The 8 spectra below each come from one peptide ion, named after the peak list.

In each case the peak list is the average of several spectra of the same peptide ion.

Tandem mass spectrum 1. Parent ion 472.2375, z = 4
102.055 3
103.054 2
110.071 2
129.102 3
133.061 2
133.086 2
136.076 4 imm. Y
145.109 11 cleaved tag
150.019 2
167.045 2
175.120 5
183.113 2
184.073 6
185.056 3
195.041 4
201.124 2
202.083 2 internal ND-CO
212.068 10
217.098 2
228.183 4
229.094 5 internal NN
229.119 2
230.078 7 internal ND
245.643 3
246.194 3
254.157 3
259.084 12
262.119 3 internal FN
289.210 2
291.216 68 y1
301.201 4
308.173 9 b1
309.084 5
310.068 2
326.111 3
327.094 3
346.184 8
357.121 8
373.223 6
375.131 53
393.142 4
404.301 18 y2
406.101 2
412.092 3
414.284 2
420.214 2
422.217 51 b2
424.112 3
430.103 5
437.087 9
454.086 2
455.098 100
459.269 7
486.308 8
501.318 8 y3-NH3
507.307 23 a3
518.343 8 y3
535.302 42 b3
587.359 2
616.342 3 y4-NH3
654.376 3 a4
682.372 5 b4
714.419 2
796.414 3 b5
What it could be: {"[+144.1021]-YNIFNNNDNDNLK[+144.1021]": "very high, 99%"}

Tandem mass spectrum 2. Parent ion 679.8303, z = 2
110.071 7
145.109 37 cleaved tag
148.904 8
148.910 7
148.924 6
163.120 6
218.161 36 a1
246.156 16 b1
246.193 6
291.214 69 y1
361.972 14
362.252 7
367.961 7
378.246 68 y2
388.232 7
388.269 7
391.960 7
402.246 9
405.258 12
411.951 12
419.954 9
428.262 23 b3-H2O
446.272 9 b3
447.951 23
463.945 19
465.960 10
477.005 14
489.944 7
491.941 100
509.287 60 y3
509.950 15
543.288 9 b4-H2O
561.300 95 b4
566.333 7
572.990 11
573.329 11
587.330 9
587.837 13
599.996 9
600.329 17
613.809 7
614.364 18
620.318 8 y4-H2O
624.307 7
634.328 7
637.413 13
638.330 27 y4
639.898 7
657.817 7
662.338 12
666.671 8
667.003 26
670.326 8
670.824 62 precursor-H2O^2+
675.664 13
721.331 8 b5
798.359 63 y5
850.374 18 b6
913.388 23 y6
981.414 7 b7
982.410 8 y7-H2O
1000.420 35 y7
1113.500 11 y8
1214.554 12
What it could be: {"[+144.1021]-TISDC[+57.0215]EMSK[+144.1021]": "very high, 99%"}

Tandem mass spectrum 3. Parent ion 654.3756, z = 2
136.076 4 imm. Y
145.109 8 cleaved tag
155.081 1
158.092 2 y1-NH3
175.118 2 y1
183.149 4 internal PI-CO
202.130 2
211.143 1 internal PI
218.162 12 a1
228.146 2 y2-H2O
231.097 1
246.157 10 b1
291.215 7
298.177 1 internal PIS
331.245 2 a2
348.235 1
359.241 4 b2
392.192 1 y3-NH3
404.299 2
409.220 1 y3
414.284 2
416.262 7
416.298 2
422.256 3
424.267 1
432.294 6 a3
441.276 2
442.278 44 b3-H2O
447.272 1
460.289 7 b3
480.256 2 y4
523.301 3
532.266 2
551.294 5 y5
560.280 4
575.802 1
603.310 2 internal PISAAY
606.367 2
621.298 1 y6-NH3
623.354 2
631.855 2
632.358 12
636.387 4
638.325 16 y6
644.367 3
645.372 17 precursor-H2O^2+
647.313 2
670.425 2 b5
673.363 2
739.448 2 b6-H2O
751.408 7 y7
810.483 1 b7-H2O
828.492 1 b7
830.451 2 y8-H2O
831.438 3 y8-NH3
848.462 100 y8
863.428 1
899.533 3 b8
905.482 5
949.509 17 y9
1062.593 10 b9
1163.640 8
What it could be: {"[+144.1021]-TLTPISAAYAR": "very high, 99%"}

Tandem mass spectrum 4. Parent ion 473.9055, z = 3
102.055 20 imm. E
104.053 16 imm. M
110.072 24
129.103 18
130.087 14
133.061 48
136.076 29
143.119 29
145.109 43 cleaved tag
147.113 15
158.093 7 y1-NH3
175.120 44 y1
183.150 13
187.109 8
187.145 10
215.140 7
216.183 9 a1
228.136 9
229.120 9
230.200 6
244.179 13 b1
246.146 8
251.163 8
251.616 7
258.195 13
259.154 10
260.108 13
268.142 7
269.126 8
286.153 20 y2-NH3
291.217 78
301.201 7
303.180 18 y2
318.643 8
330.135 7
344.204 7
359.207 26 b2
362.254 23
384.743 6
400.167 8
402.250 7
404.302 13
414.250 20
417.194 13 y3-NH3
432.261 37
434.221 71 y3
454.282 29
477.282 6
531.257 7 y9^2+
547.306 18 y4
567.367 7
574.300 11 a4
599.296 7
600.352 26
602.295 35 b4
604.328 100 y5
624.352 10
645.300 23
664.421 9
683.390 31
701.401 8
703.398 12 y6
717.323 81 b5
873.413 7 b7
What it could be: {"[+144.1021]-VDNEDVGIMQR": "very high, 99%"}

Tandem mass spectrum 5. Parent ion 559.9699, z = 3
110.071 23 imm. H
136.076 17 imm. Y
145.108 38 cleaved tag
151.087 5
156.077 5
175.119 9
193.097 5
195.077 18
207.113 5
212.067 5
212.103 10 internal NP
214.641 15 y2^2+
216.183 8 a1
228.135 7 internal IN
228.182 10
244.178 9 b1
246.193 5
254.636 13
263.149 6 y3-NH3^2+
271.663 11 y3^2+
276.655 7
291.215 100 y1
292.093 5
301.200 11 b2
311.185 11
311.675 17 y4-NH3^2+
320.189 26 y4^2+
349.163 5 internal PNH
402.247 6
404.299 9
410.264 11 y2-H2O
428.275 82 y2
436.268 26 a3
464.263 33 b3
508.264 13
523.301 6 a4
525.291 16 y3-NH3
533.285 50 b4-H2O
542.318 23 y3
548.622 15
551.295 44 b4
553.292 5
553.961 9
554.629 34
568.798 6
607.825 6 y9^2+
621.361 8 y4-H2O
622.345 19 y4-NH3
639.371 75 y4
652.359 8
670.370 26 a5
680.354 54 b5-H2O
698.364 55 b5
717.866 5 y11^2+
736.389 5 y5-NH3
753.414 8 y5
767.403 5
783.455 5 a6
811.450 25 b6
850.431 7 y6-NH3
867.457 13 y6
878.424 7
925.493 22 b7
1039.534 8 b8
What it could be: {"[+144.1021]-VGYSFINNPNHK[+144.1021]": "very high, 99%"}

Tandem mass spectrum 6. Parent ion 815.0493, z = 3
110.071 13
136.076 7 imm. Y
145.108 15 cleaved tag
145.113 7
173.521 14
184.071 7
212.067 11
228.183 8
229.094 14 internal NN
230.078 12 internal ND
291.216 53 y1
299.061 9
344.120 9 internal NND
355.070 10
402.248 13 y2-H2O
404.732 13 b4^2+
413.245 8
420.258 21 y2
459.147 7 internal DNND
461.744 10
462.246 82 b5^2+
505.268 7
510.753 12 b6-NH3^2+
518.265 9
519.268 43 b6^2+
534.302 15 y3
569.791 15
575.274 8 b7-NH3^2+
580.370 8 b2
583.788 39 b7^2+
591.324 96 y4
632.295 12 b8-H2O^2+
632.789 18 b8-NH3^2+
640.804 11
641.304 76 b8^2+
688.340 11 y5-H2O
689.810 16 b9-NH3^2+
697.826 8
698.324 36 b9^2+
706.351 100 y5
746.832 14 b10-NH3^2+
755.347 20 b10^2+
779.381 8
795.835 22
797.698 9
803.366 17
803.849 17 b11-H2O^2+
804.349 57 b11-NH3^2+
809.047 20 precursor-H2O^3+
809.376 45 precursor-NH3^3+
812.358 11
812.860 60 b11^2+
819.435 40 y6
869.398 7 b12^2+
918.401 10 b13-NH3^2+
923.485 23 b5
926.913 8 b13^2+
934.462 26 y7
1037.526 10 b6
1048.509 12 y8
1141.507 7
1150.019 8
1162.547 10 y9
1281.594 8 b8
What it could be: {"[+144.1021]-YK[+144.1021]NNDNEDNNDIDGNEK[+144.1021]": "very high, 99%"}

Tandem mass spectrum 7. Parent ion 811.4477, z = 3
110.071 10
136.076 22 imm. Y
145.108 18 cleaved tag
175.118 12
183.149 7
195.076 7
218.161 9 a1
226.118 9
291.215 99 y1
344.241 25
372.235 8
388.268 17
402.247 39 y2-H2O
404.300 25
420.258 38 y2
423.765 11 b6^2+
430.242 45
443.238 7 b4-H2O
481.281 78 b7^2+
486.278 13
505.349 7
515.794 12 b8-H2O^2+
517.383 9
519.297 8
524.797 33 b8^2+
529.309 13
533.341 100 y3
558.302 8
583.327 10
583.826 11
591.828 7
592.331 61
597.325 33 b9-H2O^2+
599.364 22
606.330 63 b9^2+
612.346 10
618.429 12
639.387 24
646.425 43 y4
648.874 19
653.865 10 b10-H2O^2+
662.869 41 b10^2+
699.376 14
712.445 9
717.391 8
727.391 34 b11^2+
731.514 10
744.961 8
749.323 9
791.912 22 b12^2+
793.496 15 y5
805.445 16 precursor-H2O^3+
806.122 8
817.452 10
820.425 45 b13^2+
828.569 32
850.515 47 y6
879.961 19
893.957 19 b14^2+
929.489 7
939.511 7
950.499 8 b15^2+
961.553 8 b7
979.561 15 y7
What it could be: {"[+144.1021]-TGGTIK[+144.1021]DSYLEEGFILEK[+144.1021]": "very high, 99%"}

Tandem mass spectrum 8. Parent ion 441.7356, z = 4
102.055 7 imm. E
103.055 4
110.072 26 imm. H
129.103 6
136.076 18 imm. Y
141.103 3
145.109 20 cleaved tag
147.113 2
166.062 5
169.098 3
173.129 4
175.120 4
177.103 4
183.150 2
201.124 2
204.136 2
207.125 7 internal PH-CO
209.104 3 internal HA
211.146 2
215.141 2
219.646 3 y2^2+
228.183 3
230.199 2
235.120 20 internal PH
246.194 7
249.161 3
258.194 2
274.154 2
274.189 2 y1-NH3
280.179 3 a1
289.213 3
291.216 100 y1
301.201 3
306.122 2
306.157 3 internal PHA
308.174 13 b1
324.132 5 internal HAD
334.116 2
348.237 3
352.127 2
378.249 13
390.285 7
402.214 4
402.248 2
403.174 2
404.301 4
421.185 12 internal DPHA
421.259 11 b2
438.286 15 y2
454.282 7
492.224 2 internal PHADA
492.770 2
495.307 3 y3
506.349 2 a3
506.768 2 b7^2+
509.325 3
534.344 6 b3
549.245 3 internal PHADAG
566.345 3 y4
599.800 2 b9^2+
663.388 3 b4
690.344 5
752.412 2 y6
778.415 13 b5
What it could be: {"[+144.1021]-YLLEDPHADAGFK[+144.1021]": "very high, 99%"}

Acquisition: The sample was prepared from Plasmodium falciparum. Peptide fragmentation: HCD.